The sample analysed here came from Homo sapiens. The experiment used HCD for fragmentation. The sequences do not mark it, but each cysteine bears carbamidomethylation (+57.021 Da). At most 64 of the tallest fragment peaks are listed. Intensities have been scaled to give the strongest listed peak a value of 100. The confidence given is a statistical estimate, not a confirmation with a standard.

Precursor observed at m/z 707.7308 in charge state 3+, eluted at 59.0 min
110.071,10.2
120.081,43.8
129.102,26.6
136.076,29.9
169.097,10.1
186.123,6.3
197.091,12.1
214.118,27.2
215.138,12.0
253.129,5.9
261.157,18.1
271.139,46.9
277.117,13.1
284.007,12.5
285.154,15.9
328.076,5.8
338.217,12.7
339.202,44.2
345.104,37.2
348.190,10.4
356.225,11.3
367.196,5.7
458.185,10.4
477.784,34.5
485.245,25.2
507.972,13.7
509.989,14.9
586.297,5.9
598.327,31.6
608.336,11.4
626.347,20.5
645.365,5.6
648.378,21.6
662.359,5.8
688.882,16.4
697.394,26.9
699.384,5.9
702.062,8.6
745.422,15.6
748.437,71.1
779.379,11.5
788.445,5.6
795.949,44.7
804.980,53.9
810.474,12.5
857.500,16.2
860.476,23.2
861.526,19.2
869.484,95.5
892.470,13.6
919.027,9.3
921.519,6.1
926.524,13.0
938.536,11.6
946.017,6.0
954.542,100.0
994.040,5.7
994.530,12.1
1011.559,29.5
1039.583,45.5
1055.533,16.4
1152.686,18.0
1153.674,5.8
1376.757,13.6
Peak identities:
110.071	imm H
120.081	imm F
129.102	y1-H2O
186.123	a2
197.091	b2-NH3
214.118	b2
215.138	internal TL
253.129	b3-H2O
261.157	y2
271.139	b3
285.154	internal NGL
367.196	b4-NH3
485.245	y4
598.327	y5
645.365	y11^2+
688.882	y12^2+
697.394	y6
702.062	p-NH3^3+
745.422	b7
795.949	y14^2+
810.474	y7
860.476	y15-H2O^2+
869.484	y15^2+
921.519	y8-NH3
938.536	y8
946.017	y17-NH3^2+
954.542	y17^2+
1011.559	y18^2+
1039.583	y9
1152.686	y10
1376.757	y12
Leading candidate: VNGLFTLSHITQLVLSHNK
Estimated confidence: 99%
Modifications: none
Error: -1.7 ppm
Share of listed intensity explained: 57%
Bonds covered: 15 of 18
Source protein: Ras suppressor protein 1 (RSU1, Q15404)
Residues: 33-51
Neutral mass: 2120.171 Da
Order not shown by the fragments: T6-L7, S16-H17, N18-K19